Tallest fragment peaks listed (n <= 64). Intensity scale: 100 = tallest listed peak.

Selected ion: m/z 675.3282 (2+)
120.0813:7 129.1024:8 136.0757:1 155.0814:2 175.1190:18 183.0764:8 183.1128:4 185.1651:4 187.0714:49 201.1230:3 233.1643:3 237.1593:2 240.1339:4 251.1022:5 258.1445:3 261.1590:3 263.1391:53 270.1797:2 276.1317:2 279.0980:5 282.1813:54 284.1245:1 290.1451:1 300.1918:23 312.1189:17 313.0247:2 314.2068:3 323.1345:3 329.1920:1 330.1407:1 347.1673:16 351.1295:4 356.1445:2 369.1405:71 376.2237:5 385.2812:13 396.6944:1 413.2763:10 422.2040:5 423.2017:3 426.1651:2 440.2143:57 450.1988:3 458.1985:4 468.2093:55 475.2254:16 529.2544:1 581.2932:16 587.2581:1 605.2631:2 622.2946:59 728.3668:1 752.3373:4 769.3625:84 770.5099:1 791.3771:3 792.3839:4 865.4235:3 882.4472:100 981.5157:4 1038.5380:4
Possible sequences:
  [Gln->pyro-Glu]-QAEGVLFFQGDR (99%)
Modifications: cyclisation to pyroglutamate on the N-terminus; Calculated mass: 1348.6412 Da; Error: +0.5 ppm; Bond coverage: 10 of 11; Protein: Hemopexin (HPX, P02790); Taxon: Homo sapiens; Precursor neutral mass: 1348.642 Da; Residues the ladder does not order: Q1-A2
Assignments: y1 = 175.12; y2 = 290.15; y3 = 347.17; y4 = 475.23; y5 = 622.29; y6 = 769.36; y7 = 882.45; y8 = 981.52; y9 = 1038.54; b2 = 183.08; b3 = 312.12; b4 = 369.14; b5 = 468.21; b6 = 581.29; b7 = 728.37; y3-NH3 = 330.14; y4-NH3 = 458.20; y5-NH3 = 605.26; y6-NH3 = 752.34; y7-NH3 = 865.42; b4-H2O = 351.13; b5-H2O = 450.20; a2 = 155.08; a3 = 284.12; a5 = 440.21; internal-EG = 187.07; internal-LF-CO = 233.16; internal-LF = 261.16; internal-GVL = 270.18; internal-FQ = 276.13; internal-FFQ = 423.20; imm F = 120.08

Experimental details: The biological source of the sample is Homo sapiens. The fragments were produced by HCD.